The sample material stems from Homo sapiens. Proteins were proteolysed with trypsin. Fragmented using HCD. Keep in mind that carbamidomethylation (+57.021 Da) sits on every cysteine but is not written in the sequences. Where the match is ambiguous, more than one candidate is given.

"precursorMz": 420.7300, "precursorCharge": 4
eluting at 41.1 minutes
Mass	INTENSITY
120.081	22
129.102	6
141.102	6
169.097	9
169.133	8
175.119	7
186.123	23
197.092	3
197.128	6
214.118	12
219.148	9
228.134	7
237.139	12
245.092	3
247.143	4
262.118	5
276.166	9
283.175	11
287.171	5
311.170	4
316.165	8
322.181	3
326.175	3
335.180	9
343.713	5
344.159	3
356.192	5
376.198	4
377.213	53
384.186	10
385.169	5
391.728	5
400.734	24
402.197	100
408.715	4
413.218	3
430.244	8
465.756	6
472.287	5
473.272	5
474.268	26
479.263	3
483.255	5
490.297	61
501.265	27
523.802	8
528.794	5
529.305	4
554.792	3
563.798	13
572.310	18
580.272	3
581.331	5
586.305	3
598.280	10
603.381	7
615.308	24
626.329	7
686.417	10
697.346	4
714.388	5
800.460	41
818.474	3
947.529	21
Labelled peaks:
175.119 y1
276.166 y2
377.213 y3
490.297 y4
603.381 y5
818.474 y7
186.123 b2
287.171 b3
402.197 b4
501.265 b5
615.308 b6
472.287 y4-H2O
473.272 y4-NH3
237.139 y4-NH3(2+)
686.417 y6-H2O
343.713 y6-H2O(2+)
800.460 y7-H2O
400.734 y7-H2O(2+)
947.529 y8-H2O
474.268 y8-H2O(2+)
523.802 y9-H2O(2+)
169.097 b2-NH3
384.186 b4-H2O
385.169 b4-NH3
483.255 b5-H2O
598.280 b6-NH3
697.346 b7-NH3
586.305 b11-H2O(2+)
214.118 internal-VN
219.148 internal-VF-CO
247.143 internal-VF
262.118 internal-FN
120.081 immonium F
Plausible peptides: {"KGTDVNVFNTILTTR with an M+1 precursor": 0.80, "KGTDVNVFN[+0.9840]TILTTR": 0.10}
Protein match: Annexin A1 (ANXA1, P04083)
Organism: Homo sapiens